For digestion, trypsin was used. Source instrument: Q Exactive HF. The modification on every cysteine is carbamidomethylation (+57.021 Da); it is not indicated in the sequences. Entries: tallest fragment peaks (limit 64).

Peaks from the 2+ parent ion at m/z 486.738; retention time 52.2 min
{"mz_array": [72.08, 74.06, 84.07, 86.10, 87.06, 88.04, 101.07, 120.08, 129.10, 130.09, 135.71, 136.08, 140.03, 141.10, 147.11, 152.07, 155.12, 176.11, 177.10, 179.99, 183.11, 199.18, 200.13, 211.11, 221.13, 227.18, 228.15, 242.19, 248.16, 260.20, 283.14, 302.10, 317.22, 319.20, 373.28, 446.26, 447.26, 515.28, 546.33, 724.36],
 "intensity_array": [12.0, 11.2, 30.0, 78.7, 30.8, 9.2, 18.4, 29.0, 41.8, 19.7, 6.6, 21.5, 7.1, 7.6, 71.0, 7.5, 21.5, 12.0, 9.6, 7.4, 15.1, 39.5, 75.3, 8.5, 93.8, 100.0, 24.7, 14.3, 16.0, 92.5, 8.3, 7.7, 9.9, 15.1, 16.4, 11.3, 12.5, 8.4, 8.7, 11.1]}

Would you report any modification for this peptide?
No, nothing to report.

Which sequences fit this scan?
TFYDEGIK (prob. 0.98)

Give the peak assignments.
- 74.06: a1
- 86.10: L/I immonium
- 88.04: D immonium
- 120.08: F immonium
- 129.10: y1-H2O
- 130.09: y1-NH3
- 136.08: Y immonium
- 147.11: y1
- 221.13: a2
- 242.19: y2-H2O
- 260.20: y2
- 302.10: DEG internal
- 317.22: y3
- 446.26: y4
- 724.36: y6

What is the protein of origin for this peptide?
Helicase (SPD_0490, A0A0H2ZMK3, Streptococcus pneumoniae), residues 89 to 96.